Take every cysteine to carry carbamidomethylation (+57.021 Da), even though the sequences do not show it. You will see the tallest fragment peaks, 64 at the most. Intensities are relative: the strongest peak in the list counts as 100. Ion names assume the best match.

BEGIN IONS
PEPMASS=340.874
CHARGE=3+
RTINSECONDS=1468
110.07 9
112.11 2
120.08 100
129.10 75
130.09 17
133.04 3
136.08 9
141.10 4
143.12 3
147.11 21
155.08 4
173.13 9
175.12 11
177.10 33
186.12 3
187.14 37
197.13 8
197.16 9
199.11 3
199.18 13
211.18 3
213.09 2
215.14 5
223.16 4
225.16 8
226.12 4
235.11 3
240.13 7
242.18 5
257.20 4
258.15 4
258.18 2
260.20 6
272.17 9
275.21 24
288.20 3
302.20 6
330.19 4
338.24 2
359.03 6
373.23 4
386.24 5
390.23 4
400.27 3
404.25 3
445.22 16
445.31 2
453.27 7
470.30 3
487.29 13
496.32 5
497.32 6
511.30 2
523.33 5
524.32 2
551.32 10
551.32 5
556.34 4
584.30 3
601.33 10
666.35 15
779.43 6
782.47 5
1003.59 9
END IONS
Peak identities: 147.11 is y1 +K, 275.21 is y2 +K, 404.25 is y3 +E, 551.32 is y4 +F, 666.35 is y5 +D, 779.43 is y6 +L, 242.18 is b2 +KL, 470.30 is b4 +LD, 129.10 is y1-H2O, 130.09 is y1-NH3, 257.20 is y2-H2O, 258.18 is y2-NH3, 386.24 is y3-H2O, 225.16 is b2-NH3, 338.24 is b3-NH3, 453.27 is b4-NH3, 120.08 is imm(F)
Possible identities: {"KLLDFEKK": "near certain, 99%"}
Modified residues: none | Formula: C48H81N11O13 | Calculated mass: 1019.6015 Da | Explained intensity: 49% | Protein match: Cadherin-6 (CDH6, P55285) | Protein positions: 333-340 | Organism: Homo sapiens

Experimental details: The sample material stems from Homo sapiens. The study asks which proteins glioblastoma cells secrete under hypoxia in a PERK-dependent way. Conditioned serum-free media from LN308 cells were collected after 72 h under hypoxia or normoxia, with or without the PERK inhibitor GSK2606414, and analysed by label-free shotgun proteomics. Sample details: strain: LN308 glioblastoma cell line; material: conditioned medium (secretome); medium: serum-free DMEM; extract: ethanol-precipitated proteins, tryptic digest. Digestion enzyme: trypsin. Spectrometer: Q Exactive.